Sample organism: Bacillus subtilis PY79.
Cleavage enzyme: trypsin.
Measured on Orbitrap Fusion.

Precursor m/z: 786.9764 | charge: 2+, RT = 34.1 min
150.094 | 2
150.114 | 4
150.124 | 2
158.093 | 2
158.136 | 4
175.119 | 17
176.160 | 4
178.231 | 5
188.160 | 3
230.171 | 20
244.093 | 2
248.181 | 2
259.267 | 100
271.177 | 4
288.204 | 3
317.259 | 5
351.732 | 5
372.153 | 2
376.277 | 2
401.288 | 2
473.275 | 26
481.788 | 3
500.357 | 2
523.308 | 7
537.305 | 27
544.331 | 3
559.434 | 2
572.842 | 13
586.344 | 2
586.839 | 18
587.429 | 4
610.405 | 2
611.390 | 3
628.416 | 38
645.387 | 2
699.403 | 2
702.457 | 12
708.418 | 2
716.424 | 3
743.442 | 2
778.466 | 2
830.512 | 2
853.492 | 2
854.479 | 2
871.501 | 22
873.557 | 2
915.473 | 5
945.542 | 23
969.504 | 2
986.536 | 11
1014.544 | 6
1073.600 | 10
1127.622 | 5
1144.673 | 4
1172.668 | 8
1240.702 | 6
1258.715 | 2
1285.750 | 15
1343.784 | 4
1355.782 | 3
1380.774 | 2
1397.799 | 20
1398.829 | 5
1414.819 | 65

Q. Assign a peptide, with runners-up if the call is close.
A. [+229.1629]-K[+229.1629]DQN[+0.9840]QVILR
Est. probability: 0.99
Other contenders: none

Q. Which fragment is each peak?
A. {"628.416": "y5", "537.305": "b5++", "473.275": "b4++", "945.542": "b4", "871.501": "y7", "230.171": "intact tag", "586.839": "b6++", "175.119": "y1", "1285.750": "b7", "702.457": "b2", "986.536": "y8", "1073.600": "b5", "1172.668": "b6", "1398.829": "b8", "587.429": "b1", "1144.673": "a6", "271.177": "y2-NH3", "611.390": "y5-NH3", "288.204": "y2", "778.466": "parent-NH3++", "401.288": "y3", "969.504": "y8-NH3", "559.434": "a1", "854.479": "y7-NH3", "830.512": "b3", "244.093": "int(DQ)", "500.357": "y4", "743.442": "y6", "372.153": "int(QN[+0.9840]Q)", "158.093": "y1-NH3"}

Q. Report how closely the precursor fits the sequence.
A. Compared with the calculated m/z (786.9773), the error amounts to -1.2 ppm.

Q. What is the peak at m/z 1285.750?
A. m/z 1285.750 is due to b7, that is, the first 7 residues (KDQNQVI), charge 1+.

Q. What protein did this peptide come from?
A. Sporulation protein YdcC (ydcC, P96619), residues 84 to 92.

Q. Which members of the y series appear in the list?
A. y1, y2, y3, y4, y5, y6, y7 and y8.